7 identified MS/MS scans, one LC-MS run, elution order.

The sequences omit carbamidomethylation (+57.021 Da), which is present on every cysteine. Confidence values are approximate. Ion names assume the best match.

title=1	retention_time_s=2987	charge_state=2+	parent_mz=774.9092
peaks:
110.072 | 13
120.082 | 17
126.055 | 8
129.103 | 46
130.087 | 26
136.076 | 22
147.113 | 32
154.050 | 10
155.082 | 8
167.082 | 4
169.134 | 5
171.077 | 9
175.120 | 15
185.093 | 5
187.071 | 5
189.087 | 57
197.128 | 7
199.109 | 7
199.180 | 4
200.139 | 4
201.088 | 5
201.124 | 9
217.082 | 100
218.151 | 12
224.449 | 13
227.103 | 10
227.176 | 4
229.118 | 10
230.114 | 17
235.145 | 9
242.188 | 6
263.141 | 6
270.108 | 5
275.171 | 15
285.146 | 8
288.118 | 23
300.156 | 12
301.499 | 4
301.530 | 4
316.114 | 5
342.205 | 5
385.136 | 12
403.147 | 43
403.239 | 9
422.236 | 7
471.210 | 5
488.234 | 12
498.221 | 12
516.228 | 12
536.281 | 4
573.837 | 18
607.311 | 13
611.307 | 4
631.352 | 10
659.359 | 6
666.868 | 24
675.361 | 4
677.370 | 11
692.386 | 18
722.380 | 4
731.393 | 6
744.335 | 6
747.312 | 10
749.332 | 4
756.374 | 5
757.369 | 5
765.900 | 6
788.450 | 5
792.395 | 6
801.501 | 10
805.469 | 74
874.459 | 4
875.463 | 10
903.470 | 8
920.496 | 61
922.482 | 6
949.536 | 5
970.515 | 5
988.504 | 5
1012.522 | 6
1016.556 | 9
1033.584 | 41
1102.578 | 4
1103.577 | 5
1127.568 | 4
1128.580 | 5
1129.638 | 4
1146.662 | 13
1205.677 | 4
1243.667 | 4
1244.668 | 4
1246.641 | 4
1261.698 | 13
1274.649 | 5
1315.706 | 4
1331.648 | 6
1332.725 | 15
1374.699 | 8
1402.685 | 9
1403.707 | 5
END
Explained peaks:
147.113: y1+ +K
218.151: y2+ +A
275.171: y3+ +G
422.236: y4+ +F
536.281: y5+ +N
692.386: y6+ +R
805.469: y7+ +I
403.239: y7++
920.496: y8+ +D
1033.584: y9+ +L
1146.662: y10+ +L
573.837: y10++
1261.698: y11+ +D
631.352: y11++
1332.725: y12+ +A
666.868: y12++
731.393: y13++ +E
217.082: b2+ +SE
288.118: b3+ +A
403.147: b4+ +D
516.228: b5+ +L
744.335: b7+ +LD
1127.568: b10+ +IRN
1274.649: b11+ +F
1331.648: b12+ +G
1402.685: b13+ +A
129.103: y1-H2O+
130.087: y1-NH3+
200.139: y2-H2O+
201.124: y2-NH3+
675.361: y6-NH3+
788.450: y7-NH3+
903.470: y8-NH3+
1016.556: y9-NH3+
1129.638: y10-NH3+
1243.667: y11-H2O+
1244.668: y11-NH3+
1315.706: y12-NH3+
722.380: y13-H2O++
270.108: b3-H2O+
385.136: b4-H2O+
498.221: b5-H2O+
611.307: b6-H2O+
189.087: a2+
488.234: a5+
1246.641: a11+
1374.699: a13+
765.900: precursor-H2O++
187.071: internal AD
199.180: internal LL-CO
201.088: internal EA
227.176: internal LL
229.118: internal DL
300.156: internal ADL
316.114: internal EAD
342.205: internal DLL
120.082: immonium F
1128.580: b10+ M+1
Candidates:
#1 SEADLLDIRNFGAK 99%
PTMs: none
Monoisotopic mass: 1547.7944 Da
Mass error: +6.1 ppm
Intensity explained: 74%
Source protein: DNA-directed RNA polymerase subunit alpha (rpoA, A0ABY6IA33)

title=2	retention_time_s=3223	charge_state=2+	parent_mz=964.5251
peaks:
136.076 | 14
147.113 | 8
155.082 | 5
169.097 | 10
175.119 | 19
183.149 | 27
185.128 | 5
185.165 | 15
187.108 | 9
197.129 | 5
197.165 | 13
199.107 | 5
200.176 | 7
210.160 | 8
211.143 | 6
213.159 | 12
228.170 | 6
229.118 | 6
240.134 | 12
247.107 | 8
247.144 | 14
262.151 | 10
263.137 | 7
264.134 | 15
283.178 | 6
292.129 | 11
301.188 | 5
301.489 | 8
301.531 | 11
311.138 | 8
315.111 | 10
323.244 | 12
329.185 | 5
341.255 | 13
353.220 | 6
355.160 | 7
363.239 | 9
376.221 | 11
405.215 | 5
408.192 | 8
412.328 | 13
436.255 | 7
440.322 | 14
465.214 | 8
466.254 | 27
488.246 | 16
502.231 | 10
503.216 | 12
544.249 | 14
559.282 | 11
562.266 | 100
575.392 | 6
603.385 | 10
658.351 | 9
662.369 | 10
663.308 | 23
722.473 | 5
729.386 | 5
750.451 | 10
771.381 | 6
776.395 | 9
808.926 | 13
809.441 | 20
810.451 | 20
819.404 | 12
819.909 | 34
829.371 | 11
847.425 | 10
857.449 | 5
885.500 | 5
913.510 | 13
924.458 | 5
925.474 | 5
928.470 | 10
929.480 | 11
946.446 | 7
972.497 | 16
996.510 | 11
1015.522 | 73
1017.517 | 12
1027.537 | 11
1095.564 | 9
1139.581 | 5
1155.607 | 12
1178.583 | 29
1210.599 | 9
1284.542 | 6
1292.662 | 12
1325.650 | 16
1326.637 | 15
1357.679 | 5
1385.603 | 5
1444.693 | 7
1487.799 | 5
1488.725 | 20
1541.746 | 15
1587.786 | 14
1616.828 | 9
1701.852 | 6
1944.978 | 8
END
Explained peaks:
147.113: y1+ +K
408.192: y3+ +CT
465.214: y4+ +G
562.266: y5+ +P
663.308: y6+ +T
776.395: y7+ +L
847.425: y8+ +A
1015.522: y10+ +PA
1178.583: y11+ +Y
1325.650: y12+ +F
1488.725: y13+ +Y
1587.786: y14+ +V
228.170: b2+ +KV
341.255: b3+ +I
440.322: b4+ +V
603.385: b5+ +Y
750.451: b6+ +F
913.510: b7+ +Y
544.249: y5-H2O+
210.160: b2-H2O+
211.143: b2-NH3+
323.244: b3-H2O+
200.176: a2+
412.328: a4+
575.392: a5+
240.134: internal PAA
315.111: internal PGC
353.220: internal PAAL
376.221: internal IVY
136.076: immonium Y
Candidates:
#1 KVIVYFYPAALTPGCTK 99%
PTMs: only the fixed ones
Monoisotopic mass: 1927.0277 Da
Mass error: +4.1 ppm
Intensity explained: 41%
Source protein: thioredoxin-dependent peroxiredoxin (bcp, A0ABY6I8L9)

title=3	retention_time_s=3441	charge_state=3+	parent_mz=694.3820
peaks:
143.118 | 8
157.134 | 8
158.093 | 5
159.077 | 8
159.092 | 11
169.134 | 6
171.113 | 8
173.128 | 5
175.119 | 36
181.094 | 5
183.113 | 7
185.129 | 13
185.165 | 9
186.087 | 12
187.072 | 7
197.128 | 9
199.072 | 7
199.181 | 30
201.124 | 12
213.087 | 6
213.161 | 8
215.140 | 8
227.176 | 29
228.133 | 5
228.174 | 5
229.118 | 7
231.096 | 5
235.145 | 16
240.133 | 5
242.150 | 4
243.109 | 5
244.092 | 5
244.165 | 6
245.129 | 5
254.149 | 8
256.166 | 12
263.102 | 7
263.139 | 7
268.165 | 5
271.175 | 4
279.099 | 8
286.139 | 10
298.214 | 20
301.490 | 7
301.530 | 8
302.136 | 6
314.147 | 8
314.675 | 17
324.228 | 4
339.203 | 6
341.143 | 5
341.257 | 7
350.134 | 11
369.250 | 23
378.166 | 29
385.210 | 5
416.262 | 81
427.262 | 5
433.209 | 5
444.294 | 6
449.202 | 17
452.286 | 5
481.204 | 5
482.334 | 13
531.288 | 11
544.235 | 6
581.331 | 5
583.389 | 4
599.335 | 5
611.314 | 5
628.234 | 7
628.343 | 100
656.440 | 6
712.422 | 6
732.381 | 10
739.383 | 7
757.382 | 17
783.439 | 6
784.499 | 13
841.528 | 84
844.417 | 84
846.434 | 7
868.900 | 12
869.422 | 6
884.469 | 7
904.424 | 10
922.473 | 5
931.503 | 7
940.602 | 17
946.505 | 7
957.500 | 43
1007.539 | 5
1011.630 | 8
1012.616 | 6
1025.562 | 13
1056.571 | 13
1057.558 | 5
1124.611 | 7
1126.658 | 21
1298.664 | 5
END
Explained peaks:
175.119: y1+ +R
416.262: y4+ +GAL
531.288: y5+ +D
628.343: y6+ +P
314.675: y6++
757.382: y7+ +E
844.417: y8+ +S
957.500: y9+ +L
1056.571: y10+ +V
1298.664: y13+ +GGQ
227.176: b2+ +LL
298.214: b3+ +A
369.250: b4+ +A
482.334: b5+ +L
712.422: b7+ +TE
1025.562: b11+
158.093: y1-NH3+
271.175: y2-NH3+
611.314: y6-NH3+
199.181: a2+
341.257: a4+
157.134: internal LA-CO
173.128: internal LS-CO
183.113: internal LS-H2O
185.129: internal LA
185.165: internal VL-CO
186.087: internal GQ
197.128: internal LT-H2O
201.124: internal LS
213.087: internal PD
213.161: internal VL
215.140: internal LT
228.133: internal QV
231.096: internal TE
242.150: internal GAL
243.109: internal GGQ
244.092: internal DGA
256.166: internal LAA
302.136: internal TEA
314.147: internal AGGQ
341.143: internal PDGA
Candidates:
#1 LLAALTEAGGQVLSEPDGALR 99%
PTMs: none
Monoisotopic mass: 2080.1164 Da
Mass error: +3.7 ppm
Intensity explained: 57%

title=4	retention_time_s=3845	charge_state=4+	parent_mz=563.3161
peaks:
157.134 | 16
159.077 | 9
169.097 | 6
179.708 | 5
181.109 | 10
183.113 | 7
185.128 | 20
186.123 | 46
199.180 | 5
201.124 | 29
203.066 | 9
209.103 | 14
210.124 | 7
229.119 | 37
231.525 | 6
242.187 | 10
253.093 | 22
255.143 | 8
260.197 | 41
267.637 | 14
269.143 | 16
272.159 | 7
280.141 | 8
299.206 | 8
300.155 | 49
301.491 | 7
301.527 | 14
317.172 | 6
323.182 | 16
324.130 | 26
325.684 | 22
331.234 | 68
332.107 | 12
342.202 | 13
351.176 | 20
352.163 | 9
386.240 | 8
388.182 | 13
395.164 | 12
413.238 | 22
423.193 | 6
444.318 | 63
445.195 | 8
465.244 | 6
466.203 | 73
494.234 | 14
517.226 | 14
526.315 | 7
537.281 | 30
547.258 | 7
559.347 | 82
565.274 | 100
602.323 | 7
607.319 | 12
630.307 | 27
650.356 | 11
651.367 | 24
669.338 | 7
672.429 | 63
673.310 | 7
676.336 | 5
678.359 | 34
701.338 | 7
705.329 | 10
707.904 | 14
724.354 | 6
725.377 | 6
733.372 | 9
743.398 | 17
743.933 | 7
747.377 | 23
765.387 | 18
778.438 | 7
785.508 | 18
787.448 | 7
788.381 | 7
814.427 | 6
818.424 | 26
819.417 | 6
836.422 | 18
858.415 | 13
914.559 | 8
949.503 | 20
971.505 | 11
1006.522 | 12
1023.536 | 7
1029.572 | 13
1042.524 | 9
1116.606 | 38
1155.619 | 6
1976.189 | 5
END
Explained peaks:
260.197: y2+ +LK
331.234: y3+ +A
444.318: y4+ +I
559.347: y5+ +D
672.429: y6+ +L
785.508: y7+ +L
914.559: y8+ +E
1029.572: y9+ +D
1116.606: y10+ +S
651.367: y12++ +GK
707.904: y13++ +L
351.176: b4+
466.203: b5+ +D
565.274: b6+ +V
678.359: b7+ +L
765.387: b8+ +S
836.422: b9+ +A
949.503: b10+ +L
1006.522: b11+ +G
733.372: b15++
242.187: y2-H2O+
778.438: y15-NH3++
547.258: b6-H2O+
747.377: b8-H2O+
818.424: b9-H2O+
602.323: b13-H2O++
724.354: b15-H2O++
186.123: a3+
323.182: a4+
537.281: a6+
650.356: a7+
157.134: internal AL-CO
159.077: internal SA
181.109: internal AH-CO
183.113: internal LS-H2O
185.128: internal AL
201.124: internal LS
203.066: internal SD
209.103: internal AH
229.119: internal LD
253.093: internal HD
272.159: internal LSA
280.141: internal AAH
299.206: internal LGK
300.155: internal DIA
324.130: internal AHD
332.107: internal SDE
342.202: internal LLD
352.163: internal HDV
386.240: internal LGKS
388.182: internal GKSD
395.164: internal AAHD
413.238: internal LDIA
445.195: internal SDEL
465.244: internal HDVL
Candidates:
#1 AAAHDVLSALGKSDELLDIALK 99%
PTMs: none
Monoisotopic mass: 2249.2267 Da
Mass error: +3.8 ppm
Intensity explained: 79%
Source protein: Citrate synthase (OGH68_12335, A0ABY6I8L1)

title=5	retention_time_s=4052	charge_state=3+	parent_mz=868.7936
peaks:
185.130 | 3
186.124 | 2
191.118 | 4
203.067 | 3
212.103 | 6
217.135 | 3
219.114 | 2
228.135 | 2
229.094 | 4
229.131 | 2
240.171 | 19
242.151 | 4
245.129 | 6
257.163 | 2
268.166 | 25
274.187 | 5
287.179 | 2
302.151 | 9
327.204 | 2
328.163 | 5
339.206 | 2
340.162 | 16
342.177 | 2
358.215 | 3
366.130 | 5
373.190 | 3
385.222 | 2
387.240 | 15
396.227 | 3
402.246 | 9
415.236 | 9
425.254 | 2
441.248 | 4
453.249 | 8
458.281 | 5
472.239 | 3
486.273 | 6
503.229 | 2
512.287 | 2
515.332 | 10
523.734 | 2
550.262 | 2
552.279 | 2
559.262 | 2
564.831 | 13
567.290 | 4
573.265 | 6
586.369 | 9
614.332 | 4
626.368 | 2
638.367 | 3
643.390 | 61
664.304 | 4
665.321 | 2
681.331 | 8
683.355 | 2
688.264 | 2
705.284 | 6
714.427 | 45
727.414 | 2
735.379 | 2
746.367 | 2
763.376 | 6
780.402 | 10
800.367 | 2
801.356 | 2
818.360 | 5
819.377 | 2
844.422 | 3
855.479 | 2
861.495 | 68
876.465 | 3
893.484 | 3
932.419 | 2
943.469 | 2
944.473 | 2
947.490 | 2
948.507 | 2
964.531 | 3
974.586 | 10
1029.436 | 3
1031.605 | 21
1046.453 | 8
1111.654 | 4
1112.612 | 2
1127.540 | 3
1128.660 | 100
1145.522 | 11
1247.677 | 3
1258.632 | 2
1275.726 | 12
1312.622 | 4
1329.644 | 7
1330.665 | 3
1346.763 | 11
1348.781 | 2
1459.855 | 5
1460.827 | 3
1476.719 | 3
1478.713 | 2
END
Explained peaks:
274.187: y2+ +VR
402.246: y3+ +Q
515.332: y4+ +L
586.369: y5+ +A
643.390: y6+ +G
714.427: y7+ +A
861.495: y8+ +F
974.586: y9+ +I
1031.605: y10+ +G
1128.660: y11+ +P
564.831: y11++
1275.726: y12+ +F
638.367: y12++
1346.763: y13+ +A
1459.855: y14+ +L
203.067: b2+ +SD
366.130: b3+ +Y
705.284: b6+ +PNQ
818.360: b7+ +I
932.419: b8+ +N
1046.453: b9+ +N
1145.522: b10+ +V
1329.644: b12+ +LA
1476.719: b13+ +F
257.163: y2-NH3+
385.222: y3-NH3+
626.368: y6-NH3+
688.264: b6-NH3+
800.367: b7-H2O+
1029.436: b9-NH3+
1312.622: b12-NH3+
185.130: internal LA
191.118: internal AF-CO
212.103: internal PN
217.135: internal FP-CO
219.114: internal AF
228.135: internal IN
229.094: internal NN
242.151: internal QI
245.129: internal FP
268.166: internal PGI
302.151: internal FPG
327.204: internal NVL
328.163: internal NNV
340.162: internal PNQ
342.177: internal INN
373.190: internal AFPG
415.236: internal FPGI
441.248: internal INNV
453.249: internal PNQI
486.273: internal PGIFA
503.229: internal YPNQ
567.290: internal PNQIN
681.331: internal PNQINN
Candidates:
#1 SDYPNQINNVLAFPGIFAGALQVR 99%
PTMs: none
Monoisotopic mass: 2603.3496 Da
Mass error: +3.6 ppm
Intensity explained: 79%
Source protein: NADP-dependent malic enzyme (OGH68_24625, A0ABY6IBG4)

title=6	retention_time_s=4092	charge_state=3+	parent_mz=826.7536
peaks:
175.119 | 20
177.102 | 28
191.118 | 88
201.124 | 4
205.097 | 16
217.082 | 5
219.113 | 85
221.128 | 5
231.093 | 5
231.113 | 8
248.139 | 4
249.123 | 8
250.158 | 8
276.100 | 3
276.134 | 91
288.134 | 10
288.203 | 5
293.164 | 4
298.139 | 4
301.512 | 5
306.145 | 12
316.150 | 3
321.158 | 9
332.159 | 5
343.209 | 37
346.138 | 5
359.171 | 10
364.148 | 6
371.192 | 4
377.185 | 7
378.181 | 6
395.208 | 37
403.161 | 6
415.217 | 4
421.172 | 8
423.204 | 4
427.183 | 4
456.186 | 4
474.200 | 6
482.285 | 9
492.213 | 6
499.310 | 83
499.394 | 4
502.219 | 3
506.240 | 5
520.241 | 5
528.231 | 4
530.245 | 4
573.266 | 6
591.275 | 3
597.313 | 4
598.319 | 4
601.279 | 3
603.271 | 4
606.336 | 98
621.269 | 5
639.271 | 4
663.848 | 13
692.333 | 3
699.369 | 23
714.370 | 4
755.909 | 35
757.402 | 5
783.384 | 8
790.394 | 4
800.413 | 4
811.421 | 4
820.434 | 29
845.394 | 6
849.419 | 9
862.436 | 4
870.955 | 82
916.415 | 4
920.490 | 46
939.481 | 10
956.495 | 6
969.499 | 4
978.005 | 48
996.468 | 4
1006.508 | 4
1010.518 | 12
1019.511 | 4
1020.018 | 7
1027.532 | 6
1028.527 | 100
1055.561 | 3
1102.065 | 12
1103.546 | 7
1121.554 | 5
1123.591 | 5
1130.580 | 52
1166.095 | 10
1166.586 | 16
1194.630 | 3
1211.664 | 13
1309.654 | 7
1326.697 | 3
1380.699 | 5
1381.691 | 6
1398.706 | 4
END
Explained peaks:
175.119: y1+ +R
343.209: y3+ +PA
499.310: y4+ +R
250.158: y4++
800.413: y6+ +WD
956.495: y8+ +GV
1027.532: y9+ +A
1211.664: y11+ +AI
606.336: y11++
1326.697: y12+ +D
663.848: y12++
699.369: y13++ +A
755.909: y14++ +L
820.434: y15++ +E
870.955: y16++ +T
920.490: y17++ +V
978.005: y18++ +D
1028.527: y19++ +T
1102.065: y20++ +F
1130.580: y21++ +G
1166.095: y22++ +A
219.113: b2+ +FA
276.134: b3+ +G
423.204: b4+ +F
639.271: b6+ +TD
482.285: y4-NH3+
597.313: y5-NH3+
783.384: y6-NH3+
939.481: y8-NH3+
1010.518: y9-NH3+
1123.591: y10-NH3+
1194.630: y11-NH3+
1309.654: y12-NH3+
1380.699: y13-NH3+
811.421: y15-H2O++
862.436: y16-NH3++
969.499: y18-NH3++
1019.511: y19-H2O++
1020.018: y19-NH3++
1121.554: y21-H2O++
506.240: b5-H2O+
621.269: b6-H2O+
191.118: a2+
248.139: a3+
395.208: a4+
177.102: internal GF-CO
201.124: internal VT
205.097: internal GF
217.082: internal TD
221.128: internal FT-CO
231.113: internal FT-H2O
249.123: internal FT
288.134: internal GFT-H2O
298.139: internal TDV-H2O
306.145: internal GFT
316.150: internal TDV
346.138: internal FTD-H2O
364.148: internal FTD
371.192: internal LADA
415.217: internal TELA
421.172: internal GFTD
1381.691: y13-NH3+ M+1
Candidates:
#1 FAGFTDVTELADAIAGVWDRPAR 99%
PTMs: none
Monoisotopic mass: 2477.2339 Da
Mass error: +2.0 ppm
Intensity explained: 87%

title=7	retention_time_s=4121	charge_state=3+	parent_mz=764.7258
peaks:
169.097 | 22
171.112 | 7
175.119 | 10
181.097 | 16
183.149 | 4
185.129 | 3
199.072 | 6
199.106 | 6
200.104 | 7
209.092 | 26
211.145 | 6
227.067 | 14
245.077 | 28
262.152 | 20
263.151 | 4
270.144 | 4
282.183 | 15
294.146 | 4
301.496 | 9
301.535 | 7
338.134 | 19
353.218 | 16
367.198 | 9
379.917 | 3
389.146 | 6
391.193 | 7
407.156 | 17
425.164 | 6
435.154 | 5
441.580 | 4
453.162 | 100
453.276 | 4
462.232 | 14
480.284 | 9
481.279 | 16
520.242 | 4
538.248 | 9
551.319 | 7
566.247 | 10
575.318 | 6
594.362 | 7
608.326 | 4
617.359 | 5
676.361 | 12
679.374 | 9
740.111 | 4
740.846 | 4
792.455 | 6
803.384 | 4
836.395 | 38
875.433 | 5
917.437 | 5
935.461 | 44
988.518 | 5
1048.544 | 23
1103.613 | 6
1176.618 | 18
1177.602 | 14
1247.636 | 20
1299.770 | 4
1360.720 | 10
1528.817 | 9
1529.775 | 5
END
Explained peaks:
175.119: y1+ +R
262.152: y2+ +S
391.193: y3+ +E
462.232: y4+ +A
575.318: y5+ +L
676.361: y6+ +T
836.395: y7+ +C
935.461: y8+ +V
1048.544: y9+ +I
1176.618: y10+ +Q
1247.636: y11+ +A
1360.720: y12+ +L
1528.817: y14+ +PA
209.092: b2+ +(pyro)-QP
338.134: b3+ +E
453.162: b4+ +D
566.247: b5+ +L
435.154: b4-H2O+
181.097: a2+
425.164: a4+
538.248: a5+
169.097: internal PA
171.112: internal PT-CO
183.149: internal LP-CO
185.129: internal AL
199.106: internal PT
200.104: internal AQ
211.145: internal LP
227.067: internal ED-H2O
245.077: internal ED
270.144: internal TPA
282.183: internal PAL
353.218: internal PALA
367.198: internal PTPA
480.284: internal PTPAL
481.279: internal PALAQ
551.319: internal PTPALA
594.362: internal PALAQI
Candidates:
#1 (pyro)-QPEDLPTPALAQIVCTLAESR 99%
PTMs: cyclisation to pyroglutamate on the N-terminus
Monoisotopic mass: 2291.1467 Da
Mass error: +3.8 ppm
Intensity explained: 81%
Source protein: Lipoprotein (OGH68_22955, A0ABY6IHY7)

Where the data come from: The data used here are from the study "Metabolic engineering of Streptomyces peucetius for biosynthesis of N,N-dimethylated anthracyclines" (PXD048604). Species of origin: Streptomyces peucetius subsp. caesius. Digestion was done with trypsin. Fragmentation was carried out by HCD, with Q Exactive HF as the instrument.